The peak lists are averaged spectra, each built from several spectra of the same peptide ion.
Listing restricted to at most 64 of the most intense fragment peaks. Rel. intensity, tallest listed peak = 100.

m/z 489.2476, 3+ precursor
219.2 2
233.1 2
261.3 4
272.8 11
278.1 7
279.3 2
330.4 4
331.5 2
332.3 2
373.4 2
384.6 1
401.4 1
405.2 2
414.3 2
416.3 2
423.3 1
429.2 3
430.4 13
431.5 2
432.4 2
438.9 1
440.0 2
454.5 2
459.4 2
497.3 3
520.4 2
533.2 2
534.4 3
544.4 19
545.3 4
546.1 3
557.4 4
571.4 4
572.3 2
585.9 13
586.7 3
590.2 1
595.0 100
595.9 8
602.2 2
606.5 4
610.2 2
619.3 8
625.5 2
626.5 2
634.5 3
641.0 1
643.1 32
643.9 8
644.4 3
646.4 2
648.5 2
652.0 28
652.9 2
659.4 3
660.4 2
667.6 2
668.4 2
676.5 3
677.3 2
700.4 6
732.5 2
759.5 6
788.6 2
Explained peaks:
544.4 y4
272.8 y4²⁺
659.4 y5 +D
430.4 y7²⁺ +AE
595.0 y10²⁺ +TDI
652.0 y11²⁺ +N
278.1 b2 +YN
585.9 y10-H2O²⁺
643.1 y11-H2O²⁺
545.3 y4 M+1
What it could be:
#1 YNTDIAEDLRQK: 0.99
Modifications: none | Chemical formula: C62H100N18O23 | Calculated mass: 1464.7209 Da | Share of listed intensity explained: 61% | Cleavages seen: 5 of 11 | Protein: Uncharacterized protein C622.14 (SPCC622.14, O94601) | Residues the ladder does not order: T3-I5, A6-E7, L9-K12

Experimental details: The sample was sourced from Schizosaccharomyces pombe. For these spectra the fragmentation method was CID. MS2 resolution: low (0.5 m/z tolerance).